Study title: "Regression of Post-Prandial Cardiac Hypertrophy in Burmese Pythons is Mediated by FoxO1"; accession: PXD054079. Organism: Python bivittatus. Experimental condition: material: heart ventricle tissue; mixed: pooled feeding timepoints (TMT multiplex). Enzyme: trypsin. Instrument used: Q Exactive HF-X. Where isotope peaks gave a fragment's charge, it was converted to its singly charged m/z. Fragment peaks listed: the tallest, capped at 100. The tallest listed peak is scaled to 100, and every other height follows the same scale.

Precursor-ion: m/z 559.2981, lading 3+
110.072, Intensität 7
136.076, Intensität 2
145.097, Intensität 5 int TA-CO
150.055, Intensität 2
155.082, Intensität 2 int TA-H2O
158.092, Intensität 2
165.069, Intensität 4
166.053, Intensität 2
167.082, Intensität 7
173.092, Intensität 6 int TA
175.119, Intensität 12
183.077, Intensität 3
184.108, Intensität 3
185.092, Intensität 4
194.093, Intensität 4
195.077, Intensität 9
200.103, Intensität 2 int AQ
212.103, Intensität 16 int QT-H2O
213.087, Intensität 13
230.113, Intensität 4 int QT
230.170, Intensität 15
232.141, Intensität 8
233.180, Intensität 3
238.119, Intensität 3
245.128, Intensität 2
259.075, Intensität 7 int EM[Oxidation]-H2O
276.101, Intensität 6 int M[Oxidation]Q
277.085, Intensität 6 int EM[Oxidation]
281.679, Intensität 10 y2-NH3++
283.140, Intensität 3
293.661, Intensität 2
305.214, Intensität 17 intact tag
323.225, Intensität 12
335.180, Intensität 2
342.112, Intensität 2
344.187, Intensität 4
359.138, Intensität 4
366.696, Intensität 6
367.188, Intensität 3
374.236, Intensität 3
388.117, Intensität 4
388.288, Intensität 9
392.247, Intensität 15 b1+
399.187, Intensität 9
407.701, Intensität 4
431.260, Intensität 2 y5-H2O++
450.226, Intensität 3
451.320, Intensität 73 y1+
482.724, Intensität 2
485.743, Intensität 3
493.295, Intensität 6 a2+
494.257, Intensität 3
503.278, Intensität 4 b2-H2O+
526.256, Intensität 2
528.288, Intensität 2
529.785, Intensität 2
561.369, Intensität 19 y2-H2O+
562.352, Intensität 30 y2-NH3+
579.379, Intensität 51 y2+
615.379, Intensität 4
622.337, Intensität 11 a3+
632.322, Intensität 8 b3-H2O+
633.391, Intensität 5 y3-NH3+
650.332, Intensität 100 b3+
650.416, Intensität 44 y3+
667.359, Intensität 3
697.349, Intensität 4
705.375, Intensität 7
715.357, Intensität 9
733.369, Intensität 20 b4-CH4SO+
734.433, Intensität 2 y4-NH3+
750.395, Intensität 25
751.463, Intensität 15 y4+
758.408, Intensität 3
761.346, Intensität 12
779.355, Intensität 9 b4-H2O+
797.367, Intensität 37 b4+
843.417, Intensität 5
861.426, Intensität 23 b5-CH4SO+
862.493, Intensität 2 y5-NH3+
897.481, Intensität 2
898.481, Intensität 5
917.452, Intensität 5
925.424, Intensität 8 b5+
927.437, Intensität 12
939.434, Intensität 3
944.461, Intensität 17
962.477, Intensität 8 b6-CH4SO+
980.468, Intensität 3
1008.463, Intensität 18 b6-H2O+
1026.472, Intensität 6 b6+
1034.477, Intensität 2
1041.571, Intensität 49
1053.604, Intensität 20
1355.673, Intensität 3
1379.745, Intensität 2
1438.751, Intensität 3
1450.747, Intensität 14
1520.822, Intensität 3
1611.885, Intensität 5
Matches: {"[TMTpro]-SEEM[Oxidation]QTAQK[TMTpro]": 0.99}
Calculated monoisotopic mass: 1674.8744 Da; Error: -1.1 ppm; Bond coverage: 7 of 8; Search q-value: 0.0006; Source protein: Plectin isoform X1 (LOC103048428, A0A9F3QTW4); Organism: Python bivittatus; Neutral mass: 1674.872 Da; Stretches of unproven order: none